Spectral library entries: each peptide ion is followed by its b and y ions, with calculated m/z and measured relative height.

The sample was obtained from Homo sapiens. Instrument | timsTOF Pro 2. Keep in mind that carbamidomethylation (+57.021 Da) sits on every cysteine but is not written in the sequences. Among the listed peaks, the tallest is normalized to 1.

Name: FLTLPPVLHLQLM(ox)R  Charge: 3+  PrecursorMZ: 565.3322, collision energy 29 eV
	261.160 = 0.62 <b2>
	362.207 = 1.00 <b3>
	563.297 = 0.95 <y4>
	610.353 = 0.69 <y10++>
	676.381 = 0.62 <y5>
	717.419 = 0.94 <y12++>
	926.524 = 0.57 <y7>
	1025.592 = 0.20 <y8>

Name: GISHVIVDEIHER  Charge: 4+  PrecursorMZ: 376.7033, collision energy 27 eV
	304.162 = 0.82 <y2>
	441.220 = 0.87 <y3>
	449.225 = 0.94 <y7++>
	554.305 = 0.69 <y4>
	555.301 = 0.71 <y9++>
	607.356 = 0.08 <b6>
	683.347 = 1.00 <y5>
	798.374 = 0.57 <y6>
	897.442 = 0.80 <y7>
	1109.595 = 0.49 <y9>

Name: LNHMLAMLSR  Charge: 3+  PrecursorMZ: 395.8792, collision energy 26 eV
	365.193 = 0.64 <b3>
	375.235 = 0.95 <y3>
	496.234 = 1.00 <b4>
	506.259 = 0.39 <b9++>
	506.276 = 0.53 <y4>
	577.313 = 0.54 <y5>
	609.318 = 0.23 <b5>
	690.397 = 0.82 <y6>

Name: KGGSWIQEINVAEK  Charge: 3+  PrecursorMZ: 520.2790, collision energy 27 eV
	276.155 = 0.43 <y2>
	330.177 = 0.33 <b4>
	347.193 = 0.44 <y3>
	401.719 = 0.05 <y7++>
	443.725 = 0.19 <b8++>
	446.261 = 0.39 <y4>
	465.748 = 0.61 <y8++>
	516.257 = 0.79 <b5>
	560.304 = 0.29 <y5>
	606.822 = 0.36 <b11++>
	629.341 = 1.00 <b6>
	673.388 = 0.41 <y6>
	757.399 = 0.32 <b7>
	802.430 = 0.39 <y7>
	886.442 = 0.18 <b8>
	930.489 = 0.26 <y8>
	999.526 = 0.22 <b9>
	1373.706 = 0.05 <y12>

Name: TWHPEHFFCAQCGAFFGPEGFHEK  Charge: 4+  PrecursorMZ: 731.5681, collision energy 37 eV
	288.134 = 0.45 <b2>
	413.214 = 0.45 <y3>
	422.203 = 0.58 <y7++>
	425.193 = 0.59 <b3>
	450.714 = 0.44 <y8++>
	468.212 = 0.55 <b7++>
	524.248 = 0.67 <y9++>
	560.283 = 0.44 <y4>
	617.304 = 0.50 <y5>
	621.761 = 0.35 <b9++>
	651.289 = 0.54 <b5>
	657.280 = 0.44 <b10++>
	721.309 = 0.15 <b11++>
	746.347 = 0.62 <y6>
	788.347 = 0.32 <b6>
	801.324 = 0.37 <b12++>
	829.835 = 0.34 <b13++>
	843.400 = 0.55 <y7>
	865.354 = 0.37 <b14++>
	900.421 = 1.00 <y8>
	935.416 = 0.41 <b7>
	938.888 = 0.37 <b15++>
	1040.933 = 0.54 <b17++>
	1047.489 = 0.42 <y9>
	1194.558 = 0.21 <y10>
	1242.515 = 0.29 <b9>
	1265.595 = 0.13 <y11>

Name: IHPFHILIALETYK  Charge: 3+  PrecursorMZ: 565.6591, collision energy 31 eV
	251.150 = 0.57 <b2>
	310.176 = 0.20 <y2>
	316.669 = 0.68 <b5++>
	373.211 = 0.46 <b6++>
	411.224 = 0.33 <y3>
	429.753 = 0.35 <b7++>
	475.781 = 0.40 <y8++>
	495.271 = 0.20 <b4>
	521.813 = 0.61 <b9++>
	540.266 = 0.14 <y4>
	600.853 = 0.52 <y10++>
	632.330 = 0.38 <b5>
	653.350 = 0.16 <y5>
	674.387 = 0.30 <y11++>
	722.914 = 0.82 <y12++>
	724.388 = 1.00 <y6>
	745.414 = 0.30 <b6>
	791.443 = 0.18 <y13++>
	837.472 = 0.51 <y7>
	858.498 = 0.16 <b7>
	950.556 = 0.75 <y8>
	1042.620 = 0.12 <b9>
	1063.640 = 0.04 <y9>
	1155.704 = 0.19 <b10>
	1200.699 = 0.15 <y10>